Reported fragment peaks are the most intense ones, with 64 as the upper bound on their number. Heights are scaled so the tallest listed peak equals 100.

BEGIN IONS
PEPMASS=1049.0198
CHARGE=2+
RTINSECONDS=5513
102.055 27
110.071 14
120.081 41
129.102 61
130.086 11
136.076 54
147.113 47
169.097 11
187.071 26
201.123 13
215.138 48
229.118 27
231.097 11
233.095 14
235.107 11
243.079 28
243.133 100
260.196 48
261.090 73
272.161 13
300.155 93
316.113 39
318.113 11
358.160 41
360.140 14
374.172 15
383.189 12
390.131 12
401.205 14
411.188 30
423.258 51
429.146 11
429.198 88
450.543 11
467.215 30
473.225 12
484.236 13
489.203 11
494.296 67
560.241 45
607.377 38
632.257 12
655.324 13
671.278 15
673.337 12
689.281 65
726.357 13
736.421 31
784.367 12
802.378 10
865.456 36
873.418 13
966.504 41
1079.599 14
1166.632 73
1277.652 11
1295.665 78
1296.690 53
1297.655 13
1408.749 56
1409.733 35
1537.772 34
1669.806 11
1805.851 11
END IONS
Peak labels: [(147.113, "y1 +K"), (260.196, "y2 +L"), (423.258, "y3 +Y"), (494.296, "y4 +A"), (607.377, "y5 +L"), (736.421, "y6 +E"), (865.456, "y7 +E"), (966.504, "y8 +T"), (1079.599, "y9 +L"), (1166.632, "y10 +S"), (1295.665, "y11 +E"), (1408.749, "y12 +I"), (1537.772, "y13 +Q[Deamidated]"), (187.071, "b2 +AD"), (300.155, "b3 +L"), (429.198, "b4 +E"), (560.241, "b5 +M"), (689.281, "b6 +Q[Deamidated]"), (802.378, "b7 +I"), (129.102, "y1-18"), (130.086, "y1-17"), (1277.652, "y11-18"), (411.188, "b4-18"), (671.278, "b6-18"), (784.367, "b7-18"), (272.161, "a3"), (401.205, "a4"), (201.123, "int. SL"), (215.138, "int. LT"), (229.118, "int. DL"), (231.097, "int. TE"), (233.095, "int. EM-28"), (235.107, "int. AY"), (243.079, "int. EM-18"), (243.133, "int. LE"), (261.090, "int. EM"), (358.160, "int. DLE"), (360.140, "int. TEE"), (374.172, "int. LEM"), (390.131, "int. EMQ[Deamidated]"), (473.225, "int. LTEE"), (489.203, "int. DLEM"), (102.055, "immonium E"), (136.076, "immonium Y")]
ID: ADLEMQ[Deamidated]IESLTEELAYLK
Confidence: very strong
Modifications: deamidation on Q6
Chemical formula: C92H149N19O34S
Monoisotopic mass: 2096.0235 Da
Mass error: +0.7 ppm
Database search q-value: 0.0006
From protein: Keratin, type I cytoskeletal 10 (KRT10, P13645)
Residues: 267-284
Measured neutral mass: 2096.025 Da
Residues whose order the peaks leave open: A1-D2

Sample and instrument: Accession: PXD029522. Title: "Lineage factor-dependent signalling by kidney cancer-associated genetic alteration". The biological source of the sample is Homo sapiens. Experimental condition: material: cells; health: clear cell renal cell carcinoma; treatment: anti-PAX8 pull-down. Enzyme used for proteolysis: trypsin. The peptide ions were fragmented by HCD; the mass spectrometer was Q Exactive.